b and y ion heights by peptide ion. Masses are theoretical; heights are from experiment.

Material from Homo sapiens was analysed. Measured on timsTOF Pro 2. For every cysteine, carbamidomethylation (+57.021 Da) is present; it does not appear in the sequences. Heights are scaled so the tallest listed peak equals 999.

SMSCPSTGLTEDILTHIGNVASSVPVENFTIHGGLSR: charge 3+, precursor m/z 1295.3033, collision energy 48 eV
489.2780/198 y5
563.1953/669 b5
615.8149/990 y11 2+
626.3369/763 y6
713.8755/848 y13 2+
751.2750/971 b7
808.2964/773 b8
935.4945/236 y18 2+
1136.5328/782 b22 2+
1146.0981/999 y22 2+
1229.5830/801 b24 2+
1309.7061/377 y25 2+
1426.7438/490 y13
1525.8121/905 y14

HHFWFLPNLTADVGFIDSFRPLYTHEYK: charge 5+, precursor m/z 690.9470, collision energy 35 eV
275.1251/592 b2
310.1761/237 y2
378.1743/582 b5 2+
422.1935/335 b3
439.2187/500 y3
483.2427/561 b7 2+
540.2642/628 b8 2+
576.2776/201 y4
608.2728/422 b4
647.3300/469 b10 2+
677.3253/108 y5
677.3511/540 y10 2+
720.8671/592 y11 2+
740.3621/489 b12 2+
755.3412/752 b5
778.3806/891 y12 2+
789.8962/489 b13 2+
834.9227/505 y13 2+
840.3887/376 y6
868.4253/741 b6
908.4568/443 y14 2+
936.9676/999 y15 2+
965.4781/335 b7
986.5018/216 y16 2+
1044.0153/402 y17 2+
1079.5210/170 b8
1079.5338/355 y18 2+
1186.5997/314 y20 2+
1243.6212/386 y21 2+

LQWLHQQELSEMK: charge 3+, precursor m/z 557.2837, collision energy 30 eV
428.2292/231 b3
494.2279/733 y4
541.3133/428 b4
565.2690/497 y9 2+
607.3120/379 y5
621.8110/487 y10 2+
632.3276/335 b10 2+
714.8506/999 y11 2+
736.3546/369 y6
778.8799/413 y12 2+
992.4717/369 y8

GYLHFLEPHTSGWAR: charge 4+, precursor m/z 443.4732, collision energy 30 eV
246.1561/495 y2
407.7014/999 y7 2+
432.2354/354 y3
456.2278/423 y8 2+
471.2350/214 b4
489.2568/290 y4
576.2889/467 y5
577.2911/471 y10 2+
677.3365/906 y6
814.3954/298 y7
911.4482/431 y8
1040.4908/258 y9
1437.7021/36 y12

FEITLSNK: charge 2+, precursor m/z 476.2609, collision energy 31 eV
261.1557/264 y2
277.1183/374 b2
348.1877/193 y3
461.2718/188 y4
491.2500/198 b4
562.3195/259 y5
604.3341/166 b5
675.4036/999 y6
691.3661/108 b6
804.4462/507 y7